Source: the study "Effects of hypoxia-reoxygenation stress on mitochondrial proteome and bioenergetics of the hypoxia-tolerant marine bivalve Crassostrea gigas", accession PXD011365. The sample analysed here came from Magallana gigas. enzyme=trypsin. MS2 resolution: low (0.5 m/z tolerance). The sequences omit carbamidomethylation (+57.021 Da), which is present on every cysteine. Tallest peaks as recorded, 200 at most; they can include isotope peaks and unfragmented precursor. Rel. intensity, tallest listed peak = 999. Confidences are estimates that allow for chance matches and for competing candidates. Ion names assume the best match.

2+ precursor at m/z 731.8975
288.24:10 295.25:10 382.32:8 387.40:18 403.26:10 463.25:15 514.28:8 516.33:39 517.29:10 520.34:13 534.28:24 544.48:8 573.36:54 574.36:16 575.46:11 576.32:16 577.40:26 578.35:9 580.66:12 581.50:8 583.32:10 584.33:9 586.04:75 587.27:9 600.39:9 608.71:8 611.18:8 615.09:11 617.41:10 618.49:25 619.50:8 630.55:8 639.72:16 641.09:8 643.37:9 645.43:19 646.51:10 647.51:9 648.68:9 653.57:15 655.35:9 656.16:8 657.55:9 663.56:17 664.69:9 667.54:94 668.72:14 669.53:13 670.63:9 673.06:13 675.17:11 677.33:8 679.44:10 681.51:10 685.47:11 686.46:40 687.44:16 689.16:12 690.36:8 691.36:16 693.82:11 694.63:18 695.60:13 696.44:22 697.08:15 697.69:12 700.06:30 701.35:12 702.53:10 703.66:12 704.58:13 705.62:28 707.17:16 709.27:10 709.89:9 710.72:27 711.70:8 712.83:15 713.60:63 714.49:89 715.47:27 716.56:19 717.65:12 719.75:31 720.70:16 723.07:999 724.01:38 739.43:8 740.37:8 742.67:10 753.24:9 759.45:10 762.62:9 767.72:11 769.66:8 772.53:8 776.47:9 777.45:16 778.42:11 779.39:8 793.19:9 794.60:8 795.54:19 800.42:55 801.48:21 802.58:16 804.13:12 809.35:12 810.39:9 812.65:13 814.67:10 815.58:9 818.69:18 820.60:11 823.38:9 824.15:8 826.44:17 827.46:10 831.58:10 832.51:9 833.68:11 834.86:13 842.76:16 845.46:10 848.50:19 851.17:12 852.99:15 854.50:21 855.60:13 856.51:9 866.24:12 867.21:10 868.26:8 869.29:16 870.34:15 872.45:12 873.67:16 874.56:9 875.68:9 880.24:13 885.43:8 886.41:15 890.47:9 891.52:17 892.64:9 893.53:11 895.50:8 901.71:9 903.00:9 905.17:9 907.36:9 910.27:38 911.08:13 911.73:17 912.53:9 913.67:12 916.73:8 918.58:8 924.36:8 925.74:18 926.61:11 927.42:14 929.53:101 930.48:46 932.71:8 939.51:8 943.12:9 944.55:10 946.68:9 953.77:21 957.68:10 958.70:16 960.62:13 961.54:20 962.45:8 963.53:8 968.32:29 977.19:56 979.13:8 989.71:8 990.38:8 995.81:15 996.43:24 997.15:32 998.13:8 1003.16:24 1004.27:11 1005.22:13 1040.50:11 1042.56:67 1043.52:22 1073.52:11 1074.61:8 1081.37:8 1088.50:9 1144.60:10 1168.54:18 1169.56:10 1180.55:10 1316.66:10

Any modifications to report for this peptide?
No, nothing to report.

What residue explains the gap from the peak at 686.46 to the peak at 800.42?
Subtraction gives 113.96, which matches the residue mass of asparagine (N) (114.04).

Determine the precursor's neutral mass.
The value is 1461.780 Da, the product of (m/z − 1.00728) and 2.

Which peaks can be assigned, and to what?
534.28: b4
573.36: y5
574.36: y5 isotope
586.04: y10++
667.54: y11++
686.46: y6
687.44: y6 isotope
723.07: prec-H2O++
800.42: y7
801.48: y7 isotope
929.53: y8
1042.56: y9
1043.52: y9 isotope

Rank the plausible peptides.
EYKIENLGEVLR, 99%

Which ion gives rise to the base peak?
That's prec-H2O++ at m/z 723.07, in other words the whole peptide after loss of water.

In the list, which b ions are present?
b4.

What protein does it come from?
Transmembrane 9 superfamily member (A0A8W8J331), residues 70 to 81.